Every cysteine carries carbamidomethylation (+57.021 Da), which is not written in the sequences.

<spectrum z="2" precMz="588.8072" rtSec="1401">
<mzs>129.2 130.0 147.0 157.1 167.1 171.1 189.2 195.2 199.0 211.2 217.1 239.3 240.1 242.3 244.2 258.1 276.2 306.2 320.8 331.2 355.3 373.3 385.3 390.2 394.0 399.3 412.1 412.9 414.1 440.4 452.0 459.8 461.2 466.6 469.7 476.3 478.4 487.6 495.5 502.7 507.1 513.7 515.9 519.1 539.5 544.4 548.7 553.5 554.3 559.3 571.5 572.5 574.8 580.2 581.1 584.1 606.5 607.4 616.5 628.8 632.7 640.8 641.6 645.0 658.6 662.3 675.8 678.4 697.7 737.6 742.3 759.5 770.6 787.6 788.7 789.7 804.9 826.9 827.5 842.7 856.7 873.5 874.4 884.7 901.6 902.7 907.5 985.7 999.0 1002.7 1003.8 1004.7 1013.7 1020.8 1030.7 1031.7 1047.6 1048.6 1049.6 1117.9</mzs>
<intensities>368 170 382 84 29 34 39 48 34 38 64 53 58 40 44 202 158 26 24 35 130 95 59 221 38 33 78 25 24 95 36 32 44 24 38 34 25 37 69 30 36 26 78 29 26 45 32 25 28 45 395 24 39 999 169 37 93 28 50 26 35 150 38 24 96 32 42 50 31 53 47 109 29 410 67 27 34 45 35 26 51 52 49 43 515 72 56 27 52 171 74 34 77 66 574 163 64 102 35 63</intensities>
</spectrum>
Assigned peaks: 129.2 -> a1+, 242.3 -> a2+, 276.2 -> y2+, 373.3 -> y3-NH3+, 390.2 -> y3+, 440.4 -> b4+, 553.5 -> b5-H2O+, 571.5 -> b5+, 572.5 -> b5+ 13C, 580.2 -> precursor-H2O++, 606.5 -> y5+, 607.4 -> y5+ 13C, 658.6 -> b6+, 759.5 -> a7+, 770.6 -> b7-NH3+, 787.6 -> b7+, 788.7 -> b7+ 13C, 901.6 -> b8+, 902.7 -> b8+ 13C, 907.5 -> y8+, 1002.7 -> y9-H2O+ or a9+, 1030.7 -> b9+, 1031.7 -> b9+ 13C
Call: RLGIMSENEK
ID confidence: 99%
Mass error: +2.5 ppm; From protein: Phosphoribosylaminoimidazole-succinocarboxamide synthase (purC, B7L1X6); Species: Methylorubrum extorquens; Observed mass: 1175.600 Da

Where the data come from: Taxon: Methylorubrum extorquens PA1. Digestion was done with trypsin. Peptides were fragmented with HCD and the spectra were recorded on Orbitrap Fusion. Fragment m/z values are accurate only to about 0.5.